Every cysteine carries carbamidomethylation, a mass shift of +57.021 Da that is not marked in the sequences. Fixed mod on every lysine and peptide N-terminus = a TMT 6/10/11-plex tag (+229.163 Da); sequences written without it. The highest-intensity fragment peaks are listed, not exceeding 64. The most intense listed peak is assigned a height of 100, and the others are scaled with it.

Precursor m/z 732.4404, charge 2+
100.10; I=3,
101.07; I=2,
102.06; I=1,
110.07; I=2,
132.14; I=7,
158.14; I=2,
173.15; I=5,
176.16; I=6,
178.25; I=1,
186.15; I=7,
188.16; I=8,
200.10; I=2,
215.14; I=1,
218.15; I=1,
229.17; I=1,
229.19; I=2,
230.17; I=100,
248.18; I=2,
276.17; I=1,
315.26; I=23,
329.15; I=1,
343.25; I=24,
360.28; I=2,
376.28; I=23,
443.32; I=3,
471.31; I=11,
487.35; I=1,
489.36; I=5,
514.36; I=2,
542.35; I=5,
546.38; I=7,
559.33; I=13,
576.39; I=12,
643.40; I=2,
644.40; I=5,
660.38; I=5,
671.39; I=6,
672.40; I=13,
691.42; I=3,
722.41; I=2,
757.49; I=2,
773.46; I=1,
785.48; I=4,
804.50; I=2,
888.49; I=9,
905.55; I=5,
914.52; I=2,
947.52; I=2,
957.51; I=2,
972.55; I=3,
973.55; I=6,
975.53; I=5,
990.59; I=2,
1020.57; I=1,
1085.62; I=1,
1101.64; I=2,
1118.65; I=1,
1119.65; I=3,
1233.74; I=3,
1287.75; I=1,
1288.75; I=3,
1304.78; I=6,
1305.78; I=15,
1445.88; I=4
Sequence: ITDTLDSIK (99%)
Modified residues: only the fixed ones
Chemical formula: C59[13C]8H116N12[15N]2O21
Calculated monoisotopic mass: 1462.8649 Da
Mass error: +1.0 ppm
Matched intensity: 55%
Protein's organism: Homo sapiens
Precursor neutral mass: 1462.866 Da
Residues whose order the peaks leave open: none
Explained peaks: 230.17 [intact tag], 315.26 [a1], 343.25 [b1], 376.28 [y1], 489.36 [y2], 559.33 [b3], 576.39 [y3], 660.38 [b4], 691.42 [y4], 773.46 [b5], 804.50 [y5], 888.49 [b6], 905.55 [y6], 957.51 [b7-H2O], 1020.57 [y7]

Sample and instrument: Biological source: Homo sapiens. Sample conditions: material: secretome (cell culture supernatant). The proteins had been digested by trypsin. MS used: Q Exactive.